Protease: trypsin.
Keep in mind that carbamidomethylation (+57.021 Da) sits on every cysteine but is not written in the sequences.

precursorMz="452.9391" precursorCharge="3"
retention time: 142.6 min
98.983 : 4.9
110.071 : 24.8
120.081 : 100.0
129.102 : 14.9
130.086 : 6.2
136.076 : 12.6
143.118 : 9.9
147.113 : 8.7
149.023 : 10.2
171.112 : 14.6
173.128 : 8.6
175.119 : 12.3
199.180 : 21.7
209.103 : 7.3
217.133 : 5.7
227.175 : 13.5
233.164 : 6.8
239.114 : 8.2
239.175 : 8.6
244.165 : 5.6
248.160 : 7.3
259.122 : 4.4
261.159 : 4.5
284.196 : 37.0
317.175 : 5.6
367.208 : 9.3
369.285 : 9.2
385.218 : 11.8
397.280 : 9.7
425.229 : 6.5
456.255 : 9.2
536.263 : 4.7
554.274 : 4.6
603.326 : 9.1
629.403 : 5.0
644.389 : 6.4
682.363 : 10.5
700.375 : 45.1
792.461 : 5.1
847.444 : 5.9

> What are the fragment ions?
[(147.11, "y1 +K"), (248.16, "y2 +T"), (385.22, "y3 +H"), (456.26, "y4 +A"), (603.33, "y5 +F"), (700.38, "y6 +P"), (847.44, "y7 +F"), (171.11, "b2 +IG"), (284.20, "b3 +L"), (397.28, "b4 +I"), (129.10, "y1-H2O"), (130.09, "y1-NH3"), (367.21, "y3-H2O"), (682.36, "y6-H2O"), (143.12, "a2"), (369.29, "a4"), (199.18, "int(LI-CO)"), (209.10, "int(AH)"), (227.18, "int(LI)"), (233.16, "int(LF-CO)"), (239.11, "int(HT)"), (261.16, "int(LF)"), (554.27, "int(PFAHT)"), (110.07, "immonium H"), (120.08, "immonium F")]

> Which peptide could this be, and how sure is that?
IGLILFPFAHTK (0.99)

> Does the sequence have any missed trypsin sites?
Count: 0.

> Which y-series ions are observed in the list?
y1, y2, y3, y4, y5, y6 and y7.

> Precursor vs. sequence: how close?
The deviation from the calculated m/z of 452.9395 is -0.8 ppm.

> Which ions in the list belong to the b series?
b2, b3 and b4.